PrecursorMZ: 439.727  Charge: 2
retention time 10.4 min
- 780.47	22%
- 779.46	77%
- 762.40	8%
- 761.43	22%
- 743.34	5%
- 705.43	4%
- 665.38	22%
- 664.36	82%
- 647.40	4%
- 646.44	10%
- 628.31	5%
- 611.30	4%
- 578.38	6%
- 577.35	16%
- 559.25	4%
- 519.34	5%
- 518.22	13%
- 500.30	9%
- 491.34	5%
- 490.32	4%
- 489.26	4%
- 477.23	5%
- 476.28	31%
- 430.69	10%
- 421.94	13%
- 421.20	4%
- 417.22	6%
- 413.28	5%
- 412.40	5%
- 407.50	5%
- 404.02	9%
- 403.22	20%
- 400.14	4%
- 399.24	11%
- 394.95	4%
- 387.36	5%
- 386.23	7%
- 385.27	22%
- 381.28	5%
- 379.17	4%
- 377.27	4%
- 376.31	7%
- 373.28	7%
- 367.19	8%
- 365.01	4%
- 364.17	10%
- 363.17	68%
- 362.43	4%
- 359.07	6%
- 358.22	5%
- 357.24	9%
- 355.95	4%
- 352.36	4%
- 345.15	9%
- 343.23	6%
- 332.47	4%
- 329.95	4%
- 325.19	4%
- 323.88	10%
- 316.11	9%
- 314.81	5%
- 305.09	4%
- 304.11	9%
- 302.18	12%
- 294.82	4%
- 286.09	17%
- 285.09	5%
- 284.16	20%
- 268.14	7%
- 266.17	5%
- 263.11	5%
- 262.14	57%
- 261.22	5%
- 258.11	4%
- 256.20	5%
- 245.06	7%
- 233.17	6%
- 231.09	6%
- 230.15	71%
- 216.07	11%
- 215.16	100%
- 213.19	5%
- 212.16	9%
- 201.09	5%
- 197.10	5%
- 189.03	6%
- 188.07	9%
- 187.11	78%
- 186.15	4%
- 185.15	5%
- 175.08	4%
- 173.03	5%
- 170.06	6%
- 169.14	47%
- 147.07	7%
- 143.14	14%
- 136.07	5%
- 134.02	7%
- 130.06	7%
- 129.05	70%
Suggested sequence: VDSTITKD 99%
Modified residues: none; Chemical formula: C36H63N9O16; Calculated mass: 877.4393 Da; Intensity explained: 52%; Protein: Citramalate synthase (Ccel_3433, B8I1T6); Taxon: Ruminiclostridium cellulolyticum; Precursor neutral mass: 877.439 Da; Termini: one end was not made by the enzyme; Order taken from the database: none
Marked peaks: y1 (134.02); a2 (187.11); b2-18 (197.10); b2 (215.16); y2 (262.14); b3-18 (284.16); b3 (302.18); y3 (363.17); y3 isotope (364.17); b4-18 (385.27); b4-18 isotope (386.23); b4 (403.22); parent-18^2 (430.69); y4 (476.28); y4 isotope (477.23); y5 (577.35); y5 isotope (578.38); y6 (664.36); y6 isotope (665.38); y7-18 (761.43); y7 (779.46); y7 isotope (780.47)

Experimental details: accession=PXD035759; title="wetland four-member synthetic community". Experimental condition: organism: Ruminiclostridium cellulolyticum + Desulfovibrio vulgaris + Methanospirillum hungatei + Methanosaeta concilii; strain: H10 + Hildenborough + JF-1 + GP6; material: cells (quad-culture cell pellet); medium: modified VM medium with 10 g/L cellulose. The enzyme used for digestion was trypsin. Instrument = LTQ Orbitrap Elite; fragmentation = HCD. Fragment m/z values are accurate only to about 0.5.